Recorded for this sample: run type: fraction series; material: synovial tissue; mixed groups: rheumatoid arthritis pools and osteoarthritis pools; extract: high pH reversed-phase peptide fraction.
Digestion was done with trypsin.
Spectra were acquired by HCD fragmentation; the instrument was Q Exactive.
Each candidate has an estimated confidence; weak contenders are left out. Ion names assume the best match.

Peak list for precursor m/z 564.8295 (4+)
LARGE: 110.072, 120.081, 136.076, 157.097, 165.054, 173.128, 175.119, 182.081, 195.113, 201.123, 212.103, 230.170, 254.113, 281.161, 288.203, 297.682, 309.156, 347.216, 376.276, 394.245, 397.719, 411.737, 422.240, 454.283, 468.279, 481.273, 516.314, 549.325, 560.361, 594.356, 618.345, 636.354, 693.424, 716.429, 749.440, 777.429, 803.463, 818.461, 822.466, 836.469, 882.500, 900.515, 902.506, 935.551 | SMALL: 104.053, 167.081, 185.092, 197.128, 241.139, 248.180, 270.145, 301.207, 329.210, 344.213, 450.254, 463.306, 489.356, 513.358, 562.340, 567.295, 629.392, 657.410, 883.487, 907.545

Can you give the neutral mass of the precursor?
A neutral mass of 2255.289 Da follows from (m/z − 1.00728) × 4.

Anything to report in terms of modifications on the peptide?
Affirmative: a TMT 6/10/11-plex tag on the N-terminus.

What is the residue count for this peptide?
It has 18 residues.

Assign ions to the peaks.
175.119: y1, 288.203: y2, 516.314: y4, 629.392: y5, 716.429: y6, 803.463: y7, 900.515: y8, 344.213: b1, 481.273: b2, 241.139: b2^2, 594.356: b3, 297.682: b3^2, 693.424: b4, 347.216: b4^2, 822.466: b5, 411.737: b5^2, 935.551: b6, 468.279: b6^2, 882.500: y8-18, 883.487: y8-17, 157.097: int. PS-28, 167.081: int. PS-18, 173.128: int. SL-28, 185.092: int. PS, 195.113: int. PP, 201.123: int. SL, 212.103: int. PN, 309.156: int. PPN, 422.240: int. IPPN, 110.072: imm. H, 230.170: tag ion

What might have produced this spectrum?
[TMT6plex]-NHLVEIPPNLPSSLVELR (confidence 99%)

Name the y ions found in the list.
y1, y2, y4, y5, y6, y7 and y8.

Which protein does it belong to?
Biglycan (BGN, P21810), residues 148 to 165.

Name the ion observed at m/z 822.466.
mz=822.466; ion=b5; description=the first 5 residues (NHLVE), charge 1+